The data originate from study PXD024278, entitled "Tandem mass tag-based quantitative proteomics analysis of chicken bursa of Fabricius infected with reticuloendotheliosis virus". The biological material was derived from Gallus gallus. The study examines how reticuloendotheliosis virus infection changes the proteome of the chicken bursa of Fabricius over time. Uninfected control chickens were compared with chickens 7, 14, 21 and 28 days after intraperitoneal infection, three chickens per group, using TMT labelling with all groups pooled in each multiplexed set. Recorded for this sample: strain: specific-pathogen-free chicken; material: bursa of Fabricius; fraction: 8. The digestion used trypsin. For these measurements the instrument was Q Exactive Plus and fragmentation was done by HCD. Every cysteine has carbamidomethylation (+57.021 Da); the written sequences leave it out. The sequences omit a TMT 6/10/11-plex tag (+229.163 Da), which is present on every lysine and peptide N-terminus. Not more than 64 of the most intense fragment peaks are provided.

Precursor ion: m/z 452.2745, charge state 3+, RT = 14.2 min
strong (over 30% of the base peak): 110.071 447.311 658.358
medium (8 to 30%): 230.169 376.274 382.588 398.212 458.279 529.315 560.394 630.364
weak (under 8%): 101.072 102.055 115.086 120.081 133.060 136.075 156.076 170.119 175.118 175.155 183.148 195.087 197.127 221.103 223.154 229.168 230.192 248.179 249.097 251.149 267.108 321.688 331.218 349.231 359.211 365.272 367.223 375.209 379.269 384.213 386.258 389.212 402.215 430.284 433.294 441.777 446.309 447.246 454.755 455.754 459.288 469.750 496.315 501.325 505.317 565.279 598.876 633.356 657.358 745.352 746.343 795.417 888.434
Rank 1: EVAEHLAK (secure, 99%)
Mods: only the fixed ones; Chemical formula: C55[13C]8H105N13[15N]2O17; Error: -0.4 ppm; Backbone bonds with an ion: 7 of 7; Organism: Gallus gallus; Precursor neutral mass: 1353.802 Da; Order not shown by the fragments: none
Identified fragments: {"110.071": "immonium H", "658.358": "b_4", "447.311": "y_2", "398.212": "b_5^2+", "376.274": "y_1", "560.394": "y_3", "230.169": "cleaved tag", "529.315": "b_3", "458.279": "b_2", "630.364": "a_4", "359.211": "b_1", "102.055": "immonium E", "430.284": "a_2", "795.417": "b_5", "223.154": "int(HL-CO)", "349.231": "y_4^2+", "251.149": "int(HL)", "267.108": "int(EH)", "249.097": "int(EH-H2O)", "501.325": "a_3", "331.218": "a_1", "454.755": "b_6^2+"}